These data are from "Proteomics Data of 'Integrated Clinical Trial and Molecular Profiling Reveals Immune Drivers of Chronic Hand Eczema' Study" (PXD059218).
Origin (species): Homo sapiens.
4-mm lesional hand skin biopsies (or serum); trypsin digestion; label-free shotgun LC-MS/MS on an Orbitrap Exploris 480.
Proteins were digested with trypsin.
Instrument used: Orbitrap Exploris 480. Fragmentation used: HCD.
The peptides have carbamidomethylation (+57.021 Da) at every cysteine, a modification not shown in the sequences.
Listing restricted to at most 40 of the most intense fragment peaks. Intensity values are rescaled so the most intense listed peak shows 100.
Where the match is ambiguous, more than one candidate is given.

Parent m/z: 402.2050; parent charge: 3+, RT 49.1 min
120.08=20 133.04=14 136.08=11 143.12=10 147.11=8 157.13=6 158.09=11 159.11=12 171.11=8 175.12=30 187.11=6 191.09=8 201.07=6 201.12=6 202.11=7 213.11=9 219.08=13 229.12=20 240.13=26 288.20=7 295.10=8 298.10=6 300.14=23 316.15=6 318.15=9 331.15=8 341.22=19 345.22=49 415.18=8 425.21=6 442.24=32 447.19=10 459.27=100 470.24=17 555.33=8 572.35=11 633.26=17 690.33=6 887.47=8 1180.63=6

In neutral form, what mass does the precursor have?
1203.593 Da, obtained as 3 × (m/z − 1.00728).

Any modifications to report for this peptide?
Nope.

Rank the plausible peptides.
MSVEADINGLR, 0.99

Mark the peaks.
459.27 y4, 345.22 y3, 442.24 y4-NH3, 175.12 y1, 300.14 b3-H2O, 229.12 internal-VE, 633.26 b6, 219.08 b2, 159.11 internal-SV-CO, 572.35 y5, 158.09 y1-NH3, 447.19 b4, 143.12 internal-GL-CO, 318.15 b3, 171.11 internal-GL, 191.09 a2, 887.47 y8, 415.18 internal-VEAD, 555.33 y5-NH3, 288.20 y2, 201.12 internal-VE-CO, 187.11 internal-SV, 201.07 b2-H2O

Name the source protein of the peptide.
Keratin, type I cytoskeletal 14 (KRT14, P02533), residues 212 to 222; it is shared, with other genes numbering 1.

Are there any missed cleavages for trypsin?
Zero missed sites.